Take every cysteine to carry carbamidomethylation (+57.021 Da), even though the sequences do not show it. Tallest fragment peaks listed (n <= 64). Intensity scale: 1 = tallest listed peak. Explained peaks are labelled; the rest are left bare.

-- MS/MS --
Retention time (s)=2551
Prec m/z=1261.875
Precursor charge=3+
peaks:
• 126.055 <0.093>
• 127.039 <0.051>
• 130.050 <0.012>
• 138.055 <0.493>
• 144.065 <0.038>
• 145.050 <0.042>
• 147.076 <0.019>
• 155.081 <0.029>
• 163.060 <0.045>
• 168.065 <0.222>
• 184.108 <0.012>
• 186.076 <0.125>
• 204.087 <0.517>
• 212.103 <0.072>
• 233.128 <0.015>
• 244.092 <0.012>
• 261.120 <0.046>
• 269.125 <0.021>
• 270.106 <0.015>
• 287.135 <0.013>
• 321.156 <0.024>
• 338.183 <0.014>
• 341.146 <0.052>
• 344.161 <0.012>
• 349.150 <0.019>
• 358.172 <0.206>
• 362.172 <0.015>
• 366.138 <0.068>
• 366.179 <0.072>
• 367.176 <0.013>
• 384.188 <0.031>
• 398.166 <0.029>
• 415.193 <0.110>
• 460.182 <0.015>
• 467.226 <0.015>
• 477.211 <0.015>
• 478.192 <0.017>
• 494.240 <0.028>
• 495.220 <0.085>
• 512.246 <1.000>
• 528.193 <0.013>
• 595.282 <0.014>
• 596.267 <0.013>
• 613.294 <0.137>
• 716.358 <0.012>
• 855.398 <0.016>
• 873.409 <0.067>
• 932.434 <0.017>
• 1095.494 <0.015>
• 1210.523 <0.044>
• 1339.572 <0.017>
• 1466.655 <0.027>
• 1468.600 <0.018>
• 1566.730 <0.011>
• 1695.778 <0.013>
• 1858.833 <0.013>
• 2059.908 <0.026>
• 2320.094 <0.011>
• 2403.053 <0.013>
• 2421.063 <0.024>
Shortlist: none found

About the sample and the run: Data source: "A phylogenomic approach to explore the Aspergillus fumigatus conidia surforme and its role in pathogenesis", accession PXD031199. Peptides were produced with trypsin as the protease. The mass spectrometer was Q Exactive HF.